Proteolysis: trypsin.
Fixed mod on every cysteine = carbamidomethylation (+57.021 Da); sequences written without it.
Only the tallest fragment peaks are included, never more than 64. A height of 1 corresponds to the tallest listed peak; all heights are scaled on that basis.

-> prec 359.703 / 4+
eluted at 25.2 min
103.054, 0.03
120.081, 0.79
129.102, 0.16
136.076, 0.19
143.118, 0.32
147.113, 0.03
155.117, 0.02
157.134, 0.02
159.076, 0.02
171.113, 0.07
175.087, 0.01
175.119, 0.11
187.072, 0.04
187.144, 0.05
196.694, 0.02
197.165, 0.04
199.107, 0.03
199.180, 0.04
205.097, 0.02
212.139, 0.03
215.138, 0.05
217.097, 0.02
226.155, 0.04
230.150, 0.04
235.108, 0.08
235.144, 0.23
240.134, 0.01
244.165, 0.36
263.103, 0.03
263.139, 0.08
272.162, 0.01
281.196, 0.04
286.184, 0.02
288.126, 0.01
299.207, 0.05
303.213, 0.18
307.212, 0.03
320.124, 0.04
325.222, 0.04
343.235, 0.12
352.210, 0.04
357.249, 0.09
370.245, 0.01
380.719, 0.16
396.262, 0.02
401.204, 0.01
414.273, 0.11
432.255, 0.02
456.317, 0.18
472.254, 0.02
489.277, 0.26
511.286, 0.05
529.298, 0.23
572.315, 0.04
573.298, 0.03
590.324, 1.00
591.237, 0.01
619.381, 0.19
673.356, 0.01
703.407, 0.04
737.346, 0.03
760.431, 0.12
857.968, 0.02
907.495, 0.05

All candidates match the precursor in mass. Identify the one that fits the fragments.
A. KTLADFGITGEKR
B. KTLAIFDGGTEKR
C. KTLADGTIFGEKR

The peptide is KTLADFGITGEKR (A). The number of matched b and y ions is 15 for A, 7 for B and 9 for C.

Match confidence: 99%
Peaks accounted for: 120.08 -> imm(F); 143.12 -> int. GI-28; 159.08 -> int. TG; 171.11 -> int. GI; 175.12 -> y1; 187.07 -> int. AD; 187.14 -> int. TL-28; 205.10 -> int. FG; 212.14 -> b2-18; 215.14 -> int. TL; 230.15 -> b2; 235.11 -> int. DF-28; 235.14 -> y6^3; 263.10 -> int. DF; 272.16 -> int. GIT; 286.18 -> y2-17; 303.21 -> y2; 320.12 -> int. DFG; 325.22 -> b3-18; 343.24 -> b3; 352.21 -> y6^2; 380.72 -> y7^2; 396.26 -> b4-18; 401.20 -> int. TLAD; 414.27 -> b4; 432.26 -> y3; 472.25 -> y4-17; 489.28 -> y4; 511.29 -> b5-18; 529.30 -> b5; 572.32 -> y5-18; 573.30 -> y5-17; 590.32 -> y5; 703.41 -> y6; 760.43 -> y7; 907.50 -> y8